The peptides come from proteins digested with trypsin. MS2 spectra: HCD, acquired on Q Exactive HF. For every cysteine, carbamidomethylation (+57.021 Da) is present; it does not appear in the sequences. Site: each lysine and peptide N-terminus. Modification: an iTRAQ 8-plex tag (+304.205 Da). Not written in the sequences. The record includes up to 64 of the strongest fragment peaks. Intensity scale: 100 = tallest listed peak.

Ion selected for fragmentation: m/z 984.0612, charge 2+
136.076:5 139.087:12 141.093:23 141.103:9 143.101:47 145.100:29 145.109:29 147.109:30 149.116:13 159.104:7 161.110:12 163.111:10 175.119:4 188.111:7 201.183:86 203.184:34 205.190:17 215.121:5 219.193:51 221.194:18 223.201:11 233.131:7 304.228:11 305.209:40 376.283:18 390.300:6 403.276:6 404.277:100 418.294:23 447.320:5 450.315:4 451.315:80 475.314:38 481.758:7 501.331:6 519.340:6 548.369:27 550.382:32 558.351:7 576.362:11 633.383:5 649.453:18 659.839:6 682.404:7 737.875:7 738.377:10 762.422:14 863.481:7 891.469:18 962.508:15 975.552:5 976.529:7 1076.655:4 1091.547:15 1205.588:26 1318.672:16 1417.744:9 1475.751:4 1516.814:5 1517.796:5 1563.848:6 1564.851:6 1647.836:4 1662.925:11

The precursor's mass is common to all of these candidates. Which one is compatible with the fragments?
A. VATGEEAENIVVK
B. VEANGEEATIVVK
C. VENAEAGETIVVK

Candidate A: VATGEEAENIVVK. Matching the b and y ions to the spectrum gives 17 for A, 10 for B and 9 for C.

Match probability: 99%
Marked peaks: y(1) (451.315), y(2) (550.382), y(3) (649.453), y(7) (1076.655), y(12) (1563.848), b(1) (404.277), b(2) (475.314), b(3) (576.362), b(4) (633.383), b(5) (762.422), b(6) (891.469), b(7) (962.508), b(8) (1091.547), b(9) (1205.588), b(10) (1318.672), b(11) (1417.744), b(12) (1516.814), b(3)-H2O (558.351), a(1) (376.283), a(2) (447.320), a(3) (548.369), precursor-NH3^2 (975.552), tag ion (305.209), y(12)+i (1564.851)